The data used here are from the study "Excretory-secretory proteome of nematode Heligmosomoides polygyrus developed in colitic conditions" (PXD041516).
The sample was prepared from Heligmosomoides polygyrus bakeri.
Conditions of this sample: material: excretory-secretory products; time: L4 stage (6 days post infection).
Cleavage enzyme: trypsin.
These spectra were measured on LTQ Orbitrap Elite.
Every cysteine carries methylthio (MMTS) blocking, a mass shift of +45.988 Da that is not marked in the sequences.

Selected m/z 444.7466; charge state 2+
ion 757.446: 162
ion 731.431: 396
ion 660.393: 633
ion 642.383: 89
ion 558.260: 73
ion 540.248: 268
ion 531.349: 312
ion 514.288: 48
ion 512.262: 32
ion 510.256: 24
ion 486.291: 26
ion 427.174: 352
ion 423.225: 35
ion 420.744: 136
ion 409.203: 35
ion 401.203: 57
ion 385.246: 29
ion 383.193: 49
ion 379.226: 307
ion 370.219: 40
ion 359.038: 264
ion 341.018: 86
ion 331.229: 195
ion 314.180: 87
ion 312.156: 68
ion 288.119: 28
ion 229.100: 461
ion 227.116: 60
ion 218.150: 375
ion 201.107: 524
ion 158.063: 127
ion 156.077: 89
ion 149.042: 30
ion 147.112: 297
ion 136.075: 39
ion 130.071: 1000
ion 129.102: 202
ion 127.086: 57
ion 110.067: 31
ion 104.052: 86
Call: (+26)-MAESLLAK
Conf.: good
Modified residues: an acetaldehyde adduct on the N-terminus
Precursor mass error: +0.0 ppm
Explained intensity: 71%
Residues the ladder does not order: S4-L5
Peak identities:
104.052,immonium M
129.102,y1-18
130.071,a1
147.112,y1
158.063,b1
201.107,a2
218.150,y2
229.100,b2
288.119,int. AES
331.229,y3
385.246,int. SLLA
401.203,int. AESL
531.349,y5
540.248,b5-18
558.260,b5
642.383,y6-18
660.393,y6
731.431,y7